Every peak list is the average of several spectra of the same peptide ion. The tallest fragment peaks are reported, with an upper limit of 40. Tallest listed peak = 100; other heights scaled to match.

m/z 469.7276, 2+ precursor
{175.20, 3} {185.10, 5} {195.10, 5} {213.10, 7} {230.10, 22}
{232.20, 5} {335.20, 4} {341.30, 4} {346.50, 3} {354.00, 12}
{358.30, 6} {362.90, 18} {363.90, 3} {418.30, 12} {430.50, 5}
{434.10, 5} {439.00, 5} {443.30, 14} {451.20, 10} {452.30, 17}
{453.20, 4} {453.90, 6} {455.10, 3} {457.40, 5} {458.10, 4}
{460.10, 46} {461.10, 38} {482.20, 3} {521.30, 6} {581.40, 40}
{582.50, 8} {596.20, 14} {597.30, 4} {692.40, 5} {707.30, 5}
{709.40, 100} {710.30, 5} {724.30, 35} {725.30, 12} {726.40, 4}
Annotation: 175.20 = y1 | 232.20 = y2 | 418.30 = y3 | 581.40 = y4 | 709.40 = y5 | 230.10 = b2 | 358.30 = b3 | 521.30 = b4 | 707.30 = b5 | 692.40 = y5-NH3 | 213.10 = b2-NH3 | 341.30 = b3-NH3 | 582.50 = y4+i | 710.30 = y5+i
Peptide candidates:
  TQQYWGR 99%
Chemical formula: C42H59N13O12

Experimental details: Sampled organism(s): Rattus norvegicus. Fragmentation used: CID. Fragment m/z values are accurate only to about 0.5.